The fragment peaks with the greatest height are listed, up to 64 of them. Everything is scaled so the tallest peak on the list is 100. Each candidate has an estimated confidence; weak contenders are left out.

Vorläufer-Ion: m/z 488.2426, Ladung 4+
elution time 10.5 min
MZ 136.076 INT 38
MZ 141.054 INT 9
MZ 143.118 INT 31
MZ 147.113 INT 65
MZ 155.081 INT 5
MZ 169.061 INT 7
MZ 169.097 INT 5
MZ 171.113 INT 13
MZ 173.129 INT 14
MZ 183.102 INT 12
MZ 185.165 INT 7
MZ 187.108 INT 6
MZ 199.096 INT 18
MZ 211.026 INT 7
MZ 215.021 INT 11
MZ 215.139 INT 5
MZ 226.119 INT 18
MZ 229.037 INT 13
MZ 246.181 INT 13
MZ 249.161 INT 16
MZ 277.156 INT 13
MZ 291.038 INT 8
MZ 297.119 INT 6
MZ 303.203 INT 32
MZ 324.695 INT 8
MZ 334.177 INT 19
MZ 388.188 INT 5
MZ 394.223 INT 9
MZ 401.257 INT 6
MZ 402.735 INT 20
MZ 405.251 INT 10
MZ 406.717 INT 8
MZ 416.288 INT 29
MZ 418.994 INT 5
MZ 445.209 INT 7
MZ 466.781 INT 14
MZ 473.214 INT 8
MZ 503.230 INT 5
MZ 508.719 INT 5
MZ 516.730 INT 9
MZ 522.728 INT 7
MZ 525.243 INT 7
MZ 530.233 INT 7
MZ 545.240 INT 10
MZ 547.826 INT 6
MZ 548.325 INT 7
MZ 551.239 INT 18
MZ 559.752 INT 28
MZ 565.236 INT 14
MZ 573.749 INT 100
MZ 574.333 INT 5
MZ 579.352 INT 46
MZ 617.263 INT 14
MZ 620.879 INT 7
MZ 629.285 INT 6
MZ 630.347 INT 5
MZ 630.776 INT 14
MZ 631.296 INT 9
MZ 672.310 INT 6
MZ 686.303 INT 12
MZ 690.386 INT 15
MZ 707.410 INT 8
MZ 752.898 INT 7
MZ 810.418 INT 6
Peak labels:
ion	m/z
y1	147.113
y2	246.181
y3	303.203
y4	416.288
y5	579.352
y6	707.410
y7^2	402.735
b7	617.263
b10^2	473.214
b11^2	516.730
b12^2	573.749
b14^2	686.303
y6-17	690.386
y7-17^2	394.223
b12-17^2	565.236
internal-LG-28	143.118
internal-LG	171.113
internal-PQ	226.119
internal-YL-28	249.161
internal-YL	277.156
internal-YLG	334.177
Y immonium	136.076
Proposed peptides:
#1 GGGSSRN[Deamidated]GRDSNPQYLGVK, 90%
PTMs: deamidation on N7; Calculated monoisotopic mass: 1948.9351 Da; Precursor error: +3.2 ppm; Protein match: Large ribosomal subunit protein bL27 (rpmA, A0A0K2G8Y6); Position in protein: 6-24; Measured neutral mass: 1948.941 Da; Stretches of unproven order: G1-N7, G8-D10

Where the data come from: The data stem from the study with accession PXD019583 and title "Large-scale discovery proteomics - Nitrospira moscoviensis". Sampled organism(s): Nitrospira moscoviensis. The digesting enzyme was trypsin. For these measurements the instrument was Q Exactive.